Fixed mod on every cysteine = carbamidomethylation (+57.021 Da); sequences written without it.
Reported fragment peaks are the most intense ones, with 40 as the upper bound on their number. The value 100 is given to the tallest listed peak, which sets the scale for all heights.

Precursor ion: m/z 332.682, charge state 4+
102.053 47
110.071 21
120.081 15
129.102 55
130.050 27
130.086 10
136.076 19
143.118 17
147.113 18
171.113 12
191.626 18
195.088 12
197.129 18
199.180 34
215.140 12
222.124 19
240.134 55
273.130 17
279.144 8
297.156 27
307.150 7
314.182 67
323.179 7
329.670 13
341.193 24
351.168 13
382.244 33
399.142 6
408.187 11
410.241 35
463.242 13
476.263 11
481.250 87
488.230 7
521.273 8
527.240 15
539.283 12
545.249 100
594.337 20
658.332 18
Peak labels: y1+ (147.113) | y3+ (341.193) | y4+ (488.230) | y5+ (545.249) | y5++ (273.130) | y6+ (658.332) | y6++ (329.670) | y1-H2O+ (129.102) | y1-NH3+ (130.086) | y5-CH4SO+ (481.250) | y6-CH4SO+ (594.337) | b2-H2O+ (240.134) | b3-H2O+ (297.156) | b4-H2O+ (410.241) | b5-H2O+ (539.283) | a1+ (102.053) | int(GI-CO) (143.118) | int(GI) (171.113) | int(GH) (195.088) | int(GM[Oxidation]GH) (399.142) | Imm-H (110.071)
Best candidate: EKGIELLGM[Oxidation]GHK (confidence 0.90)
Modified residues: oxidation on M9
Calculated mass: 1326.6966 Da
Matched intensity: 63%
Bond coverage: 5 of 11
Organism: Sordaria macrospora
Neutral mass: 1326.699 Da
Order not fixed by the main ion series: E1-L6, G10-H11

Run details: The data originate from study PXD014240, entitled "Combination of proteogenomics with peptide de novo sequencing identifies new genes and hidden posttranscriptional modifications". This sample is of Sordaria macrospora origin. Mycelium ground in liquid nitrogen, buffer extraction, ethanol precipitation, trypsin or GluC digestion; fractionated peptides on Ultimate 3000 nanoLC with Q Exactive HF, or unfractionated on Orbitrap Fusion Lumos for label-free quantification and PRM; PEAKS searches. The sample: strain: R19027 (wild type); genotype: wild type; genome: PRJNA391581; material: mycelium; time: 7 days; medium: BMM liquid medium; method: trypsin digestion, pH 8. The enzyme used for digestion was trypsin.